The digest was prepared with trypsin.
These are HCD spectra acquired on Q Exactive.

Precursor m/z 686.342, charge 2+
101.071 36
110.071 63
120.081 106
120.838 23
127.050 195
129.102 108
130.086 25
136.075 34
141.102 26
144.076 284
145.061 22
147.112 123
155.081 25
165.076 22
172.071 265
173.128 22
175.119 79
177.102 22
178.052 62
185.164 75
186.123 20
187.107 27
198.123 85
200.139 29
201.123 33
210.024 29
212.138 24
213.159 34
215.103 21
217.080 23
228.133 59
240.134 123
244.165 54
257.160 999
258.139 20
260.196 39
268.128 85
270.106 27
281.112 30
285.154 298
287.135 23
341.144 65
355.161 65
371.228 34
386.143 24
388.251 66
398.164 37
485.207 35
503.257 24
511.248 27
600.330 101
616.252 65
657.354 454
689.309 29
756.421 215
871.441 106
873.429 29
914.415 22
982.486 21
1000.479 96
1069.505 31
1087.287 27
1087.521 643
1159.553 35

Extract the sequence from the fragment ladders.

The uncharged mass of the precursor at m/z 686.342 (2+) is 1370.669 Da.

For the y series, read from the C-terminus and start from water plus a proton (19.018):
y1 147.112: +128.094 = K
y2 260.196: +113.084 = L/I
y3 388.251: +128.055 = Q
y5 600.330: +212.079 = a gap, perhaps D + P
y6 657.354: +57.024 = G
y7 756.421: +99.067 = V
y8 871.441: +115.020 = D
y9 1000.479: +129.038 = E
y10 1087.521: +87.042 = S
Going from the last y ion to the whole peptide (MH+): 284.16 = a gap, perhaps Q + R

The b series goes from the N-terminus, and its starting value is a proton (1.007):
b1 172.071: +171.064 = N with the terminal +57.02
b2 285.154: +113.083 = L/I
b? 616.252: +331.098 = a gap, not read here

These singly charged ions give only part of the sequence: [Carbamidomethyl]-NLSEDVG[212.079 Da]QLK. L stands for leucine or isoleucine, which have the same mass.

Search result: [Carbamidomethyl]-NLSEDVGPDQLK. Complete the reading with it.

212.079 Da is PD, whose residues add up to 212.080.
Whole peptide: calculated 1370.668 Da, measured 1370.669.

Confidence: very likely, 85%
Ions assigned: y1 147.112; y2 260.196; y3 388.251; y5 600.330; y6 657.354; y7 756.421; y8 871.441; y9 1000.479; y10 1087.521; b1 172.071; b2 285.154; b5 616.252; y1-H2O 129.102; y1-NH3 130.086; y3-NH3 371.228; y9-H2O 982.486; y10-H2O 1069.505; b2-NH3 268.128; b3-NH3 355.161; a1 144.076; a2 257.160; int. GP 155.081; int. LS-CO 173.128; int. DV-CO 187.107; int. LS 201.123; int. DV 215.103; int. SE 217.080; int. GPD 270.106; int. PDQ 341.144; int. GPDQ 398.164; imm Q 101.071